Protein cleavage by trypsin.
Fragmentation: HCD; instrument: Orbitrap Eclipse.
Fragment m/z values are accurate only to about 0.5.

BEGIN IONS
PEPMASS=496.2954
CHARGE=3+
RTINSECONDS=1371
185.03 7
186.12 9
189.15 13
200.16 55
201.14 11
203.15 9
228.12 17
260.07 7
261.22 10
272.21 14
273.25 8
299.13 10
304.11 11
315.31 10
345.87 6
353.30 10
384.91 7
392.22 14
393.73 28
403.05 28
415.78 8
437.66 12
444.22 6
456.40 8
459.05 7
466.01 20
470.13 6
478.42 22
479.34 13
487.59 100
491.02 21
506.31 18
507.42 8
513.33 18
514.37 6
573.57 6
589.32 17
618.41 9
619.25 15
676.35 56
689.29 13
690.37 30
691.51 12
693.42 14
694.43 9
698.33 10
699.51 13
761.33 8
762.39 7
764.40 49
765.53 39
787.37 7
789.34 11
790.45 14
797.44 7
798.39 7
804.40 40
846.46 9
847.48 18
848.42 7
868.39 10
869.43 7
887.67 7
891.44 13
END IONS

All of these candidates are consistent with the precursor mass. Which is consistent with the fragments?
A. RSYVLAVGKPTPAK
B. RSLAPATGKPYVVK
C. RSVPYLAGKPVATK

Final answer: A, RSYVLAVGKPTPAK. b and y ions with a match: 14 for A, 3 for B and 1 for C.

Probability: 99%
Peak labels: {"200.16": "y2-H2O", "315.31": "y3", "345.87": "b6(2+)", "487.59": "b9(2+)", "506.31": "b4", "507.42": "b4 isotope", "513.33": "y5", "514.37": "y5 isotope", "619.25": "b5", "690.37": "b6", "691.51": "b6 isotope", "698.33": "y7", "789.34": "b7", "797.44": "y8", "846.46": "b8", "868.39": "y9", "869.43": "y9 isotope"}